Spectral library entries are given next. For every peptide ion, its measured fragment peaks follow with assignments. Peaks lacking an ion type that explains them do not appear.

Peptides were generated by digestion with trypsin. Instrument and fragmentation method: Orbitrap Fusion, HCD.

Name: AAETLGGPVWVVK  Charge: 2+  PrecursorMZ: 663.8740
| 129.102 | 9 | <y1-H2O>
| 130.086 | 12 | <y1-NH3>
| 143.081 | 82 | <b2>
| 147.112 | 29 | <y1>
| 169.133 | 9 | <int(PV-CO)>
| 187.144 | 22 | <int(TL-CO)>
| 197.128 | 7 | <int(PV)>
| 201.087 | 15 | <int(AE)>
| 203.102 | 5 | <int(ET-CO)>
| 213.087 | 35 | <int(ET-H2O)>
| 215.139 | 10 | <int(TL)>
| 231.097 | 18 | <int(ET)>
| 244.129 | 5 | <a3>
| 246.181 | 27 | <y2>
| 272.124 | 36 | <b3>
| 284.124 | 19 | <int(AET-H2O)>
| 286.155 | 5 | <int(VW)>
| 302.134 | 12 | <int(AET)>
| 311.171 | 12 | <int(GGPV)>
| 345.249 | 23 | <y3>
| 355.161 | 45 | <b4-H2O>
| 373.171 | 31 | <b4>
| 383.207 | 6 | <int(PVW)>
| 415.218 | 5 | <int(AETL)>
| 458.261 | 10 | <a5>
| 468.245 | 16 | <b5-H2O>
| 486.255 | 6 | <b5>
| 531.329 | 22 | <y4>
| 727.449 | 13 | <y6>
| 784.470 | 21 | <y7>
| 841.491 | 98 | <y8>
| 842.494 | 100 | <y8 iso1>
| 954.575 | 23 | <y9>
| 955.578 | 28 | <y9 iso1>
| 956.581 | 31 | <y9 iso2>
| 1055.621 | 15 | <y10>
Probability correct: 0.99